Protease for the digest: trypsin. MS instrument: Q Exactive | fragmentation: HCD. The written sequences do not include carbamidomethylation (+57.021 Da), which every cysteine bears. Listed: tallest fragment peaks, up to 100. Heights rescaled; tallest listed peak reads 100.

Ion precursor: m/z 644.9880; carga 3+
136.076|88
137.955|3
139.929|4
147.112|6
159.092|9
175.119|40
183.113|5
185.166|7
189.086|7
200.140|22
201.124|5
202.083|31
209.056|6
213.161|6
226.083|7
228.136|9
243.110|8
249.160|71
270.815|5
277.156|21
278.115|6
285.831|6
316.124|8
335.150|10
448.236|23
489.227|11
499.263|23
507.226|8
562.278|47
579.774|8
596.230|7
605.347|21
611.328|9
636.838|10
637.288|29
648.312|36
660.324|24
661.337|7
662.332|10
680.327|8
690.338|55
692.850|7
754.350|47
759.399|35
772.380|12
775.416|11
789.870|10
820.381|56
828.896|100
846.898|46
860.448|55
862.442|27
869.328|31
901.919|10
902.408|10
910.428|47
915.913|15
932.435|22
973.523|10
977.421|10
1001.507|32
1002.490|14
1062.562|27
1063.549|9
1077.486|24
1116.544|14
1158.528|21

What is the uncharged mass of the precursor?
Neutral mass = 3 × (m/z − 1.00728) = 1931.942 Da.

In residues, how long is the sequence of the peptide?
Its length is 15 residues.

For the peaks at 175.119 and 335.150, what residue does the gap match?
Delta = 160.031; match: cysteine (C) with carbamidomethylation (residue mass 160.031).

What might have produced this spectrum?
LYNIRDPENQQNLCR (high)

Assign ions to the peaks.
828.896 (y13^2); 136.076 (imm Y); 249.160 (a2); 820.381 (y13-NH3^2); 690.338 (y5); 910.428 (y14^2); 562.278 (y4); 175.119 (y1); 1001.507 (b8); 637.288 (y10^2); 448.236 (y3); 499.263 (NIRD internal); 200.140 (NI-CO internal); 932.435 (y7); 277.156 (b2); 1158.528 (y9); 775.416 (b6); 901.919 (y14-NH3^2); 335.150 (y2); 228.136 (NI internal); 243.110 (NQ internal); 579.774 (y9^2); 278.115 (YN internal)

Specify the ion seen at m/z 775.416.
mz=775.416; ion=b6; description=the first 6 residues (LYNIRD), charge 1+

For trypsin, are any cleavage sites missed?
1 altogether: after R5.

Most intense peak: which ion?
m/z 828.896 is y13^2: the last 13 residues (NIRDPENQQNLCR), charge 2+.